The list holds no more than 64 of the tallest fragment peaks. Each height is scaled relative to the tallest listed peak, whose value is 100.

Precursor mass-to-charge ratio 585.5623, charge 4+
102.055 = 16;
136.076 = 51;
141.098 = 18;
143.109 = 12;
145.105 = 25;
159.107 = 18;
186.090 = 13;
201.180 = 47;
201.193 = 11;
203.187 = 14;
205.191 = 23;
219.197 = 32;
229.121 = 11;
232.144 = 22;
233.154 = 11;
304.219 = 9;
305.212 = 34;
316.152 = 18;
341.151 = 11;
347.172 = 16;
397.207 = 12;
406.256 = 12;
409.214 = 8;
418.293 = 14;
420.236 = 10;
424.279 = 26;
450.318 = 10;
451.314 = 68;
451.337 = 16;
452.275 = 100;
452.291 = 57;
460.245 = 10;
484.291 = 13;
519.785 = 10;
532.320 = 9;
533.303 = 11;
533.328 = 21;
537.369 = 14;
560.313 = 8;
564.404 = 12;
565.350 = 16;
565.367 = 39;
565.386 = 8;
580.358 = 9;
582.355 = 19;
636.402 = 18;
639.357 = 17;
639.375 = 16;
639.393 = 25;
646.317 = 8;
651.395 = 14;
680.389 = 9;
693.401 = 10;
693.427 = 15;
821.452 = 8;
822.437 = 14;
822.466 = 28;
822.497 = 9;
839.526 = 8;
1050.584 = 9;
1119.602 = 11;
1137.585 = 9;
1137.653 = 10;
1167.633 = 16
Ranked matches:
#1 [+304.2054]-FIAGELDSVYTSLGMK[+304.2054] (prob. 99%)
Calculated monoisotopic mass: 2338.2704 Da
Explained intensity: 43%
Measured neutral mass: 2338.220 Da
Fragment assignments: {"102.055": "immonium E", "136.076": "immonium Y", "305.212": "whole tag", "316.152": "internal-LDS", "420.236": "y(5)++", "424.279": "a(1)+", "451.314": "y(1)+", "452.275": "b(1)+", "537.369": "a(2)+", "565.350": "y(2)-NH3+", "565.367": "b(2)+", "582.355": "y(2)+", "636.402": "b(3)+", "639.375": "y(3)+", "693.427": "b(4)+", "822.466": "b(5)+", "839.526": "y(5)+", "1050.584": "b(7)+", "1119.602": "b(8)-H2O+", "1137.585": "b(8)+"}

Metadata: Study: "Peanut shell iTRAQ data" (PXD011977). Species sampled: Arachis hypogaea. Conditions of this sample: run type: fraction series; material: shell; extract: high-pH reversed-phase peptide fraction; itraq channels: mixed treatment conditions. enzyme=trypsin. Data were collected on TripleTOF 5600.